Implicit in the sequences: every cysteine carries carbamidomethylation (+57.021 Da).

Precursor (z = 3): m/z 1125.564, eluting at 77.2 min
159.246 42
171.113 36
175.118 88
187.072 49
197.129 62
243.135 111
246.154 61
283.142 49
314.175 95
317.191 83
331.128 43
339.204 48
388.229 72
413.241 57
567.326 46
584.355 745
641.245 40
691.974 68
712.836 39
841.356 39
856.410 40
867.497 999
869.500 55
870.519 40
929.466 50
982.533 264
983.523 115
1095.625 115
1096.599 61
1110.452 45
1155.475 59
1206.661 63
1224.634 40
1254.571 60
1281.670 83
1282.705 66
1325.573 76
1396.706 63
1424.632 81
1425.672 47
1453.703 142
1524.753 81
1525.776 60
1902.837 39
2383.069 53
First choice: YFNTDAESQVVAVLEALAGDGEIDPSVPVAAAR - 0.99
Molecular formula: C148H232N38O52
Monoisotopic mass: 3373.6678 Da
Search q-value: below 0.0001
Protein match: Pyruvate dehydrogenase E1 component (aceE, P9WIS9)
Protein positions: 877-909
Residues the ladder does not order: Y1-D5, A6-V10, L14-L17, P25-V27, P28-V29
Assigned peaks:
y(1): 175.118
y(2): 246.154
y(3): 317.191
y(4): 388.229
y(6): 584.355
y(9): 867.497
y(10): 982.533
y(11): 1095.625
y(12): 1224.634
y(13): 1281.670
y(14): 1396.706
y(15): 1453.703
y(16): 1524.753
b(5): 641.245
b(10): 1155.475
b(11): 1254.571
b(12): 1325.573
b(13): 1424.632
y(6)-NH3: 567.326
y(12)-H2O: 1206.661
a(2): 283.142
int VA: 171.113
int DA: 187.072
int VP: 197.129
int LE: 243.135

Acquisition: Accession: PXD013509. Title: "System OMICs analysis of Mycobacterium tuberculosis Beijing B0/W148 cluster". Species: Mycobacterium tuberculosis. Sample details: material: cells; medium: Middlebrook 7H9 with OADC; extract: whole-cell lysate, in-gel trypsin digest. Digestion was done with trypsin. Run on Q Exactive.